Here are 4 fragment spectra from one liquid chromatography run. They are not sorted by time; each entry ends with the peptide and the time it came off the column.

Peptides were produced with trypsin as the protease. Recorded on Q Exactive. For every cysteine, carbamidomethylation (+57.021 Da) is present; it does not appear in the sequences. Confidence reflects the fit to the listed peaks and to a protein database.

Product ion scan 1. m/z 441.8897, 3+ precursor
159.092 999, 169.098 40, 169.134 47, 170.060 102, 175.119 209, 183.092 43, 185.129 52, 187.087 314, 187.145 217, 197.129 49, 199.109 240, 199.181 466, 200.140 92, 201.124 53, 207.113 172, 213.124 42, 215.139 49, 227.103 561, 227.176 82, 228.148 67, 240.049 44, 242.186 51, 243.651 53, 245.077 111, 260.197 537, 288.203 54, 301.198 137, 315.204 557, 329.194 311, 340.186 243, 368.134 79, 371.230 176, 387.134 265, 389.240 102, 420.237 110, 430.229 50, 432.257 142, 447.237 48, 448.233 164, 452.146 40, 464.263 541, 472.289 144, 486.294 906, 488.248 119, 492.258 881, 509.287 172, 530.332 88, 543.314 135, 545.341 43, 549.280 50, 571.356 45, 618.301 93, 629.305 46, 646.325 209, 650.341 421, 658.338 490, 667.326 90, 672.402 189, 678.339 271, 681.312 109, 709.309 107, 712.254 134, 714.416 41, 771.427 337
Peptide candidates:
- RATYWCPELK (very high, 99%)
Peaks accounted for: 260.197: y2, 389.240: y3, 486.294: y4, 243.651: y4²⁺, 646.325: y5, 228.148: b2, 329.194: b3, 492.258: b4, 678.339: b5, 242.186: y2-H2O, 371.230: y3-H2O, 629.305: y5-NH3, 301.198: a3, 464.263: a4, 650.341: a5, 340.186: int(PEL), 387.134: int(CPE), 159.092: immonium W
RT (min): 72.5

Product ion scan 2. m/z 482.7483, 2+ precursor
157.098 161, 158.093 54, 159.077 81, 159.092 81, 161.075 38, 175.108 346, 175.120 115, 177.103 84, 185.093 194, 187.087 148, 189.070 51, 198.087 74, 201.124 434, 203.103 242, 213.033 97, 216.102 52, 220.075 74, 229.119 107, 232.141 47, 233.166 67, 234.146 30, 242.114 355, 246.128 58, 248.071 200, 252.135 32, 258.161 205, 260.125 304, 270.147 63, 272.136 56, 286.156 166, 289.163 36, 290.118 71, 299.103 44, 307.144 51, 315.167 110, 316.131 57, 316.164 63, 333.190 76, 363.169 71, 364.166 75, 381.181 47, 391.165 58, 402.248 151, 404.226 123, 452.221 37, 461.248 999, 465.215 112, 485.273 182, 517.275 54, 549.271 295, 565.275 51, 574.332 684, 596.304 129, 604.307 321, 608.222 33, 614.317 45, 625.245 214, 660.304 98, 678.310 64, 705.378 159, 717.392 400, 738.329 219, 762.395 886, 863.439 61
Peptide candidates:
- TTGMLGATGR (very high, 99%)
Peaks accounted for: 175.120: y1, 232.141: y2, 333.190: y3, 404.226: y4, 461.248: y5, 574.332: y6, 705.378: y7, 762.395: y8, 863.439: y9, 203.103: b2, 260.125: b3, 391.165: b4, 158.093: y1-NH3, 316.164: y3-NH3, 185.093: b2-H2O, 242.114: b3-H2O, 175.108: a2, 363.169: a4, 159.077: int(TG), 161.075: int(GM-CO), 189.070: int(GM), 290.118: int(TGM)
RT (min): 40.5

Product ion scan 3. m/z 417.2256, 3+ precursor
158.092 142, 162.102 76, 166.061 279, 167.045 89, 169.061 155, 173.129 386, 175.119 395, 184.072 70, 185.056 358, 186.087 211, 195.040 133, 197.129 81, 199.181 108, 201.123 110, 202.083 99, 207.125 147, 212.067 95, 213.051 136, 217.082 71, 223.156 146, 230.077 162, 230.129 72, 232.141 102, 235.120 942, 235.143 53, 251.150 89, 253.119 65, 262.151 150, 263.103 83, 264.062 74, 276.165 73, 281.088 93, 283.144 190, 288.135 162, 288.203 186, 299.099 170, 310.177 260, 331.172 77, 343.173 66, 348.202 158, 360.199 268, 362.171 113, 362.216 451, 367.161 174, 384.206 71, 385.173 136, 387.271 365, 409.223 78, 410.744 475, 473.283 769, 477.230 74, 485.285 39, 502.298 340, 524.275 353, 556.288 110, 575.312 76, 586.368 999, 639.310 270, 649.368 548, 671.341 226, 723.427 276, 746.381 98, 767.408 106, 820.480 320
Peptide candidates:
- DNSIPHIIQGR (very high, 99%)
Peaks accounted for: 175.119: y1, 232.141: y2, 360.199: y3, 473.283: y4, 586.368: y5, 723.427: y6, 362.216: y6²⁺, 820.480: y7, 410.744: y7²⁺, 230.077: b2, 158.092: y1-NH3, 343.173: y3-NH3, 212.067: b2-H2O, 213.051: b2-NH3, 299.099: b3-H2O, 202.083: a2, 348.202: int(IPH)
RT (min): 65.9

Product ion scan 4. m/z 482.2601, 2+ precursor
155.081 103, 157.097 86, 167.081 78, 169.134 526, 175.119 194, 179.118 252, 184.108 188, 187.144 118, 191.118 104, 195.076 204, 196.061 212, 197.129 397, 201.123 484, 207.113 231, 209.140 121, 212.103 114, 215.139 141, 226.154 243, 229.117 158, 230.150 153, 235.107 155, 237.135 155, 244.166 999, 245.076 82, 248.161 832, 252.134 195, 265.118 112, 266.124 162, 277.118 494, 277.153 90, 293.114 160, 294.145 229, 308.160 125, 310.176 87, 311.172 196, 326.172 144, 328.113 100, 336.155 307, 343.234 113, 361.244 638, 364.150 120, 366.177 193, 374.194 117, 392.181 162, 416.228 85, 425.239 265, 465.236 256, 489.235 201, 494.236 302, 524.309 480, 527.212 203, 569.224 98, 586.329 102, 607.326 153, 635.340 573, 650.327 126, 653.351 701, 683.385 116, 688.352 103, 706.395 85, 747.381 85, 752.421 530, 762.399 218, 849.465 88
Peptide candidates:
- NPVEYLTK (very high, 99%)
Peaks accounted for: 248.161: y2, 361.244: y3, 524.309: y4, 653.351: y5, 752.421: y6, 849.465: y7, 425.239: y7²⁺, 212.103: b2, 311.172: b3, 230.150: y2-H2O, 343.234: y3-H2O, 635.340: y5-H2O, 195.076: b2-NH3, 294.145: b3-NH3, 184.108: a2, 308.160: int(PVE-H2O), 326.172: int(PVE), 392.181: int(VEY), 489.235: int(PVEY)
RT (min): 64.2